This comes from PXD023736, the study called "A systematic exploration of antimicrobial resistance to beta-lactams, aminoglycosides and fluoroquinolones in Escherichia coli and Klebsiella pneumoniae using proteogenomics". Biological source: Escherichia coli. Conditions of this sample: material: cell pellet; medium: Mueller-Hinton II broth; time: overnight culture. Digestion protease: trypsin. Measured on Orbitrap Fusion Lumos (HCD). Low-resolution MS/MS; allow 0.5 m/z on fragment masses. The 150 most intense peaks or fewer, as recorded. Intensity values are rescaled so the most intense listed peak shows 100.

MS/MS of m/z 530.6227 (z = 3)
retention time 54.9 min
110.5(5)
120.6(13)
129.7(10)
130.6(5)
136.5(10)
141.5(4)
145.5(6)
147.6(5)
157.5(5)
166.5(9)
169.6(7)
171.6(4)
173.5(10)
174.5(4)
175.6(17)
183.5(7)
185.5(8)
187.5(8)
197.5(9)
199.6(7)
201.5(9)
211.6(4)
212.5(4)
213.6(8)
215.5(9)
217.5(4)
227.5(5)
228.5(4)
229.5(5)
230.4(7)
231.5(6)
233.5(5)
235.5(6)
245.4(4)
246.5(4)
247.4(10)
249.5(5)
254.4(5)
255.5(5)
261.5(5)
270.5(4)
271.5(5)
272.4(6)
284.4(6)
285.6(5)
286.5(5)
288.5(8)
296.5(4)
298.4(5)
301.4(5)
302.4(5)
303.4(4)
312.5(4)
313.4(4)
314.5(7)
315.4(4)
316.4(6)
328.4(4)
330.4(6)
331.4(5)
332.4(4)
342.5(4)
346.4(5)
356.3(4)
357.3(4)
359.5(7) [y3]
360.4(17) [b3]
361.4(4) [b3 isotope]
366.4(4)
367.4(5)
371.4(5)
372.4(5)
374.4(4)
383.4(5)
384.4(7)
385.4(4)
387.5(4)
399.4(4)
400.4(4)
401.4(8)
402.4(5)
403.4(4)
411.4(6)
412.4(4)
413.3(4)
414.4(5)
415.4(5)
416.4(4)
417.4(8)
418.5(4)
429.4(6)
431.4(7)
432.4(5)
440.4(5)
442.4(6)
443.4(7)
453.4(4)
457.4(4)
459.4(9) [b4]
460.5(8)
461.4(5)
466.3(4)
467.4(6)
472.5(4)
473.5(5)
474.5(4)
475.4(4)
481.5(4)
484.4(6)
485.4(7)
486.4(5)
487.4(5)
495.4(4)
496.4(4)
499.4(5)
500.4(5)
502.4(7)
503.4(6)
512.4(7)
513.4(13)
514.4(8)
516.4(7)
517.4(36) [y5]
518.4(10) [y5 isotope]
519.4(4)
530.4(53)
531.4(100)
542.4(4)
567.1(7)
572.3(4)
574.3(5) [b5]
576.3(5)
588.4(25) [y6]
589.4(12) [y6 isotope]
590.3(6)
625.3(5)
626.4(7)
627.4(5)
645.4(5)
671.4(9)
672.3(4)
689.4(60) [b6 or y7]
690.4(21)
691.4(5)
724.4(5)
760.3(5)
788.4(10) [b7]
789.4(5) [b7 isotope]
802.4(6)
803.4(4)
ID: VM[+15.9949]LVDDVITAGTAIR
Confidence: very strong
Calculated monoisotopic mass: 1588.8494 Da
Explained intensity: 18%
Bonds covered: 7 of 14
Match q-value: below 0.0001
Source protein: Orotate phosphoribosyltransferase (pyrE, Q8XD99)
Species: Escherichia coli
Observed mass: 1588.846 Da
Order not fixed by the main ion series: V1-L3, D6-V7, I8-T9, G11-T12, A13-R15